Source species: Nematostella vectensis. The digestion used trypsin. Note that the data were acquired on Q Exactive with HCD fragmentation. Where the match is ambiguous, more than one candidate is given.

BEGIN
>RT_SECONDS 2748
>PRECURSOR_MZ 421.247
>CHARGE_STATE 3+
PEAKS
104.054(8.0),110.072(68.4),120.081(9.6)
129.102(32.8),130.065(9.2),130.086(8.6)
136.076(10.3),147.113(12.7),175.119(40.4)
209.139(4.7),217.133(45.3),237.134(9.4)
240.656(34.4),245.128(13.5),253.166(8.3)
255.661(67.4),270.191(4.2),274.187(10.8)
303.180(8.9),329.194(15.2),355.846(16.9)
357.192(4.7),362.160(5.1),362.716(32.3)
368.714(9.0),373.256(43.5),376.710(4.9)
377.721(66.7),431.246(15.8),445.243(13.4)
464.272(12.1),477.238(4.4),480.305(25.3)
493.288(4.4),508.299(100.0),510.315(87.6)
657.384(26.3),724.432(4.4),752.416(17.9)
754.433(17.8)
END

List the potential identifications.
1. IRTHPFHVVR - 0.99

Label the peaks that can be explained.
imm H at 110.07, imm F at 120.08, y_1 at 175.12, int. HV-CO at 209.14, int. PF-CO at 217.13, int. HV at 237.13, int. PF at 245.13, b_2-NH3 at 253.17, y_4²⁺ at 255.66, b_2 at 270.19, y_2 at 274.19, b_5²⁺ at 303.18, y_5²⁺ at 329.19, y_3 at 373.26, b_6²⁺ at 376.71, y_6²⁺ at 377.72, b_7²⁺ at 445.24, a_4 at 480.31, y_4-NH3 at 493.29, b_4 at 508.30, y_4 at 510.32, y_5 at 657.38, b_6 at 752.42, y_6 at 754.43

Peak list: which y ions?
y1, y2, y3, y4, y5 and y6.